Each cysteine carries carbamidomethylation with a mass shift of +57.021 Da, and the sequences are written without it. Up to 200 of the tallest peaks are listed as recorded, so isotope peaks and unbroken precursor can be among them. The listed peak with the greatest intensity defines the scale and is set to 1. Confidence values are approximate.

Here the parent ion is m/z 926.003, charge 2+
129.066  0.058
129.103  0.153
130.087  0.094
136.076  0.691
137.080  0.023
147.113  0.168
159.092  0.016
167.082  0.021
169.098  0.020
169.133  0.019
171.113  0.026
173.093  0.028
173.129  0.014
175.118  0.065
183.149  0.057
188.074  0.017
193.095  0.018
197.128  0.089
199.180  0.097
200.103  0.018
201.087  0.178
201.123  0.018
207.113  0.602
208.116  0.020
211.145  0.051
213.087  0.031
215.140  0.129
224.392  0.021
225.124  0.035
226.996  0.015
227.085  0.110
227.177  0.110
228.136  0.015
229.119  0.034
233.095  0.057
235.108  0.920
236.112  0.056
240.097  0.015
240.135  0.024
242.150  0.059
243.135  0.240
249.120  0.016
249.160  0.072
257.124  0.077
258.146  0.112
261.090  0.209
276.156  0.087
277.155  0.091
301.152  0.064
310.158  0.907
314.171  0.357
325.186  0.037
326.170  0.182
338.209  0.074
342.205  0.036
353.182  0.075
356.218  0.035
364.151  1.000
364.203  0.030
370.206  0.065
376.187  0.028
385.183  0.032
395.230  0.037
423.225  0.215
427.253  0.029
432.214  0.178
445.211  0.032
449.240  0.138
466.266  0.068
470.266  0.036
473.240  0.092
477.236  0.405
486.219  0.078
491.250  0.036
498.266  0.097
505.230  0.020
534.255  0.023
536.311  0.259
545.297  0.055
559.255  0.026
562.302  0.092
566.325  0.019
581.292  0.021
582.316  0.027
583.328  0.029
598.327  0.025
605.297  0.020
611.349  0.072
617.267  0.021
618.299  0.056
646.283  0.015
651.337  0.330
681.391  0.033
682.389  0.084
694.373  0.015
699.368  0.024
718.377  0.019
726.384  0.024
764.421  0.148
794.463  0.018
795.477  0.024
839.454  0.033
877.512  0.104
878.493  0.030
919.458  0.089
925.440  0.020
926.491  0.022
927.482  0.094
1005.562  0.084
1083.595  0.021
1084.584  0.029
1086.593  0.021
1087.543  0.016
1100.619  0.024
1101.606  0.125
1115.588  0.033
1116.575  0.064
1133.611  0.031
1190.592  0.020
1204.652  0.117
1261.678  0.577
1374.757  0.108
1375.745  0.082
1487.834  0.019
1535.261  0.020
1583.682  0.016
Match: YAELLGAQQLIDLFEK
ID confidence: 99%
Mods: none | Chemical formula: C86H135N19O26 | Bonds covered: 14 of 15 | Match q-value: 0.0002 | Organism: Sordaria macrospora
What each peak is:
internal GA 129.066
y1-H2O 129.103
y1-NH3 130.087
imm. Y 136.076
imm. Y isotope 137.080
y1 147.113
internal LG 171.113
internal AE-CO 173.093
internal LL-CO 199.180
internal AQ 200.103
internal AE 201.087
internal ID-CO 201.123
a2 207.113
a2 isotope 208.116
internal EL-CO 215.140
internal EL-H2O 225.124
internal LL 227.177
internal ID 229.119
b2 235.108
b2 isotope 236.112
internal QL 242.150
internal EL 243.135
internal QQ 257.124
y2-H2O 258.146
y2 276.156
internal AEL 314.171
internal ELL-H2O 338.209
internal LID 342.205
internal ELL 356.218
b3 364.151
internal DLF 376.187
internal GAQQ 385.183
y3 423.225
internal AELL 427.253
a4 449.240
internal QLID 470.266
b4 477.236
internal DLFE 505.230
y4 536.311
y5 651.337
b7 718.377
y6 764.421
y7 877.512
y8 1005.562
y10 1204.652
y11 1261.678
y12 1374.757

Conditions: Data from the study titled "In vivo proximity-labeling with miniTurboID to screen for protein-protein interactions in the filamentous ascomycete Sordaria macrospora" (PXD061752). Species sampled: Sordaria macrospora. Enzyme: trypsin. Mass spectrometer used: Q Exactive HF. The peak lists were processed by MaxQuant, which moves fragments of known charge to their 1+ m/z.